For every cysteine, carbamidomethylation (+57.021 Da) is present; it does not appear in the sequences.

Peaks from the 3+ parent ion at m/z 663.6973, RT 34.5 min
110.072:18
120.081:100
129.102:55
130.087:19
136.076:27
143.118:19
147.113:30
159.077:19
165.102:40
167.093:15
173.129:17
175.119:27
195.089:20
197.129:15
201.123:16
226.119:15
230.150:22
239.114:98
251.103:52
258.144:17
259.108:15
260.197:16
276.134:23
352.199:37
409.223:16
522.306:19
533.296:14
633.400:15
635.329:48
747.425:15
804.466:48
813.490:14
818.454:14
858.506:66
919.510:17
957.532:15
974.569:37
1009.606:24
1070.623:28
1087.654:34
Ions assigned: y1 at 147.11, y2 at 260.20, y5 at 633.40, y8 at 858.51, b2 at 276.13, y1-18 at 129.10, y1-17 at 130.09, b2-17 at 259.11, PGA internal at 226.12, imm F at 120.08, imm Y at 136.08
ID: FQSLNADINKPGAPYILK
Probability correct: 90%
Could also be: none found
Modifications: none | Elemental formula: C92H145N23O26 | Calculated mass: 1988.0731 Da | Error: -1.5 ppm | Share of listed intensity explained: 33% | Observed mass: 1988.070 Da | Order not shown by the fragments: F1-Q2, S3-K10, P11-A13, P14-I16

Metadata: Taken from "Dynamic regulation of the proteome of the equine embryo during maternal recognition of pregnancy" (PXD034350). Derived from Equus caballus. Sample details: material: embryo (conceptus). Protease: trypsin. Fragment spectra were generated by HCD and measured on Q Exactive HF.